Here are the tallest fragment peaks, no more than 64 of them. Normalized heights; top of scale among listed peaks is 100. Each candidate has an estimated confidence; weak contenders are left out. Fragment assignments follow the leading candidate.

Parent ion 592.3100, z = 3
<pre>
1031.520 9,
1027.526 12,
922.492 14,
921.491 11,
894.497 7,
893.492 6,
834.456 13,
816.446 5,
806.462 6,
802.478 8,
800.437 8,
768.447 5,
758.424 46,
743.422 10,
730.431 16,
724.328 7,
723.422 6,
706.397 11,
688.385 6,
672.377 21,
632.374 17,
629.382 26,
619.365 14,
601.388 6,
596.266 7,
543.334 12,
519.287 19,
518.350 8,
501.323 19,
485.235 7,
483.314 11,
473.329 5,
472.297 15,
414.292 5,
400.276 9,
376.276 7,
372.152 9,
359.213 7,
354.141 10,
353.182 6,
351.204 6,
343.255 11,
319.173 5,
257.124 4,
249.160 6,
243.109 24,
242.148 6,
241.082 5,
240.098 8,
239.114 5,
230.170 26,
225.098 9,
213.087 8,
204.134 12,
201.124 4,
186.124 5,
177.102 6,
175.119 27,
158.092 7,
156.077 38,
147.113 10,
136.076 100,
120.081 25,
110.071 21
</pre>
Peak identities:
m/z 110.071: immonium H
m/z 136.076: immonium Y
m/z 156.077: y1
m/z 225.098: y2-H2O
m/z 230.170: tag ion
m/z 242.148: internal-LQ
m/z 243.109: y2
m/z 257.124: internal-QQ
m/z 343.255: b1
m/z 354.141: y3-H2O
m/z 372.152: y3
m/z 400.276: b2
m/z 473.329: a3
m/z 483.314: b3-H2O
m/z 485.235: y4
m/z 501.323: b3
m/z 596.266: y5-NH3
m/z 601.388: a4
m/z 629.382: b4
m/z 724.328: y6-NH3
m/z 730.431: a5
m/z 758.424: b5
m/z 893.492: a6
m/z 921.491: b6
Proposed peptide: [TMT6plex]-LGTQEYLQQLESH
Posterior probability: 99%
PTMs: a TMT 6/10/11-plex tag on the N-terminus; Molecular formula: C75[13C]4H124N19[15N]O26; Matched intensity: 53%; Backbone bonds with an ion: 10 of 12; Protein: Enhancer of mRNA-decapping protein 4 (EDC4, Q6P2E9); Protein positions: 1143-1155; Species: Homo sapiens; Measured neutral mass: 1773.908 Da; Specificity: one end was not made by the enzyme; Residues whose order the peaks leave open: L7-Q9

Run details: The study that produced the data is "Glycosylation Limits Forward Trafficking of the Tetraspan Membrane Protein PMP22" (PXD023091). Source species: Homo sapiens. The sample: strain: HEK293; material: cell lysate; treatment: anti-myc co-immunoprecipitation (PMP22 bait); extract: anti-myc immunoprecipitate; method: TMT 6-plex, MudPIT LC-MS/MS. Digestion was done with trypsin. Fragmentation type: HCD.